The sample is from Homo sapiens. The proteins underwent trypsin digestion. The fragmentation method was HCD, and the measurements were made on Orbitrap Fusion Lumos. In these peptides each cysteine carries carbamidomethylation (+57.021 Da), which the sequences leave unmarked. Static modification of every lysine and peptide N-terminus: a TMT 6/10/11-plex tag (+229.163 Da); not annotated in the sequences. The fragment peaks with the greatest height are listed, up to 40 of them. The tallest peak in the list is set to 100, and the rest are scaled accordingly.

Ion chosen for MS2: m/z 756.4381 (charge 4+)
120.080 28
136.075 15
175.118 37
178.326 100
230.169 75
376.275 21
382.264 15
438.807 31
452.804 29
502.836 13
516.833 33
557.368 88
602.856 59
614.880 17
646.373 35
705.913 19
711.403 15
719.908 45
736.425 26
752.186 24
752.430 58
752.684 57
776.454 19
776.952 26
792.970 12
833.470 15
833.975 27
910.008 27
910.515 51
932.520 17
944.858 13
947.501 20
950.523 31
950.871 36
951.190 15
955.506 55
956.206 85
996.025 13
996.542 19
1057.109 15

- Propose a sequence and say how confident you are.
  GKFLQGDSFLNEDLNQLIKR
Confidence: 0.99

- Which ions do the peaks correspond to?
  120.080 = F immonium | 175.118 = y1 | 230.169 = whole tag | 452.804 = b4++ | 516.833 = b5++ | 557.368 = y7++ | 602.856 = b7++ | 614.880 = y8++ | 646.373 = b8++ | 711.403 = b9-NH3++ | 719.908 = b9++ | 736.425 = y10++ | 752.186 = parent-NH3++++ | 752.430 = parent-NH3++++ 13C | 752.684 = parent-NH3++++ 13C2 | 776.454 = b10++ | 776.952 = b10++ 13C | 792.970 = y11++ | 833.470 = b11++ | 833.975 = b11++ 13C | 910.008 = y13++ | 910.515 = y13++ 13C | 955.506 = b13++